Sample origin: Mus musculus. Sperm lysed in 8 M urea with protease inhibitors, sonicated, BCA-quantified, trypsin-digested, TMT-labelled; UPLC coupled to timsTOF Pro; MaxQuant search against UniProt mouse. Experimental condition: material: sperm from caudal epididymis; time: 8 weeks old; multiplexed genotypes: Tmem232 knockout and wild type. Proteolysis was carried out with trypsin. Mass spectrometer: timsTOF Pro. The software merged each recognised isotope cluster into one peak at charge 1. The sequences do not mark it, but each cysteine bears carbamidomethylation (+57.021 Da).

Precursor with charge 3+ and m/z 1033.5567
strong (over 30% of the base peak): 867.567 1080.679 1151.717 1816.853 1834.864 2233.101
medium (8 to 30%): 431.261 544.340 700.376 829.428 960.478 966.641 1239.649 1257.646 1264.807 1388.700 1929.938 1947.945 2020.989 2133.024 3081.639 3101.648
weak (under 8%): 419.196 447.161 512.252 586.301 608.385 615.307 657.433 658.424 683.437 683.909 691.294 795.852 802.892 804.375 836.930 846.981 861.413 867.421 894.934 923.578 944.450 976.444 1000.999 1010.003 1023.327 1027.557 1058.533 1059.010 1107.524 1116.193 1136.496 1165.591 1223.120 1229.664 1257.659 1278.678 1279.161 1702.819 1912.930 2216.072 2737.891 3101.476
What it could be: {"LLESKEELDSLMTDETIANVPILILGNK": "99%"}
Modified residues: none
Calculated monoisotopic mass: 3097.6468 Da
Bonds covered: 14 of 27
Taxon: Mus musculus
Observed mass: 3097.648 Da
Order not shown by the fragments: L1-E6, L8-L11, T13-D14, P21-I22, L25-K28
Peak assignments:
- 431.261: y4
- 544.340: y5
- 657.433: y6
- 683.437: y13^2
- 700.376: b6
- 802.892: b14^2
- 829.428: b7
- 846.981: y16-H2O^2
- 867.421: b15^2
- 867.567: y8
- 966.641: y9
- 1000.999: b18-H2O^2
- 1010.003: b18^2
- 1027.557: precursor-H2O^3
- 1080.679: y10
- 1151.717: y11
- 1229.664: a11
- 1239.649: b11-H2O
- 1257.659: b11
- 1264.807: y12
- 1388.700: b12
- 1816.853: b16-H2O
- 1834.864: b16
- 1929.938: b17-H2O
- 1947.945: b17
- 2133.024: b19